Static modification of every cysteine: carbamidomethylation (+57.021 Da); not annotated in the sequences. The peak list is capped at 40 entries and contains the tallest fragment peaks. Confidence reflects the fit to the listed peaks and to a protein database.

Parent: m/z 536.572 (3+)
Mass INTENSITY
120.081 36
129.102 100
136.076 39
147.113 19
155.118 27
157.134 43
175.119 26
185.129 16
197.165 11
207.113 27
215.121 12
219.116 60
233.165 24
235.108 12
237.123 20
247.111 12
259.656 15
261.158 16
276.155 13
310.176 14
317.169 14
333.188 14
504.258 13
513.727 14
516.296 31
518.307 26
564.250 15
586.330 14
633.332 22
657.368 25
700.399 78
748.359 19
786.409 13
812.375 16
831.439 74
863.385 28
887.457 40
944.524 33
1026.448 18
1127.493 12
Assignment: M(+15.99)VSFTYDDN(+0.98)GKTGR (99%)
Modified residues: oxidation on M1 and deamidation on N9; Chemical formula: C67H102N18O26S; Calculated monoisotopic mass: 1606.6933 Da; Explained intensity: 35%; Backbone bonds with an ion: 9 of 13; Precursor neutral mass: 1606.694 Da
Marked peaks: 175.119 y1; 333.188 y3; 518.307 y5; 259.656 y5++; 633.332 y6; 317.169 y6++; 748.359 y7; 863.385 y8; 1026.448 y9; 513.727 y9++; 1127.493 y10; 564.250 y10++; 247.111 b2; 219.116 a2; 120.081 F immonium; 136.076 Y immonium

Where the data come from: Recorded for this sample: organism: Metallosphaera javensis and Candidatus Micrarchaeota ARM-1; material: whole cells; treatment: co-culture with symbiont ARM-1. Proteins were subjected to digestion with trypsin. Spectra were recorded on Orbitrap Exploris 480 using HCD fragmentation.